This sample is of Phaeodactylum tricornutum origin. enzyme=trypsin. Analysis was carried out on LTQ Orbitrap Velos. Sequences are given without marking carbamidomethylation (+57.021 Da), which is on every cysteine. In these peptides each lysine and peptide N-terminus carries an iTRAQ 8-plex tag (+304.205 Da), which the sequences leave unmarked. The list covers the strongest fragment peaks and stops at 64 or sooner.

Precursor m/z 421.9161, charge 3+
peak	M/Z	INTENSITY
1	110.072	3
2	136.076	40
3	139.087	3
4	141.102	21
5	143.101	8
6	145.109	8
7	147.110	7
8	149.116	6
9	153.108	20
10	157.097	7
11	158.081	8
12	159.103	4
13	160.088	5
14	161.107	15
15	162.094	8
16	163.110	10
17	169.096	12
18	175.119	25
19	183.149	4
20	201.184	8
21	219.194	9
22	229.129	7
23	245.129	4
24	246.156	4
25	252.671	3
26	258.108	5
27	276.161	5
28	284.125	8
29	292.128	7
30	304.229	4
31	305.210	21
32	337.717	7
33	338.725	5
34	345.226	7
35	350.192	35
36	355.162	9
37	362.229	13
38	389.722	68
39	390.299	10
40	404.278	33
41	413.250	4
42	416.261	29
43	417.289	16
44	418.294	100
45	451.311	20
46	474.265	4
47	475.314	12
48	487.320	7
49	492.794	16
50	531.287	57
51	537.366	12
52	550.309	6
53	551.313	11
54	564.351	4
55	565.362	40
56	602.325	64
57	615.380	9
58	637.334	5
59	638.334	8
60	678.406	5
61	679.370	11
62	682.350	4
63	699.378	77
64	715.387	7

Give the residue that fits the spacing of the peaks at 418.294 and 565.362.
It works out to 147.068, which fits phenylalanine (F) (residue mass 147.068).

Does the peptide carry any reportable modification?
None.

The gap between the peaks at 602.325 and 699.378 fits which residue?
That is a gap of 97.053, so it matches proline (P) (residue mass 97.053).

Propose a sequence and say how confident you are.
{"LFPADAVAR": "secure"}

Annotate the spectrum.
175.12 (y1 +R), 246.16 (y2 +A), 345.23 (y3 +V), 416.26 (y4 +A), 531.29 (y5 +D), 602.33 (y6 +A), 699.38 (y7 +P), 350.19 (y7^2), 418.29 (b1 +L), 565.36 (b2 +F), 229.13 (y2-NH3), 682.35 (y7-NH3), 390.30 (a1), 537.37 (a2), 141.10 (int(PA-CO)), 169.10 (int(PA)), 245.13 (int(FP)), 258.11 (int(ADA)), 284.13 (int(PAD)), 355.16 (int(PADA)), 305.21 (cleaved tag)

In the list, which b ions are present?
b1 and b2.

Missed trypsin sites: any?
No site was missed.

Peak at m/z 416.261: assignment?
Peak at m/z 416.261, assigned y4: the last 4 residues (AVAR), charge 1+.

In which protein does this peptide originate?
Aminotransferase class I/classII large domain-containing protein (PHATRDRAFT_34010, B7FUH0), residues 80 to 88.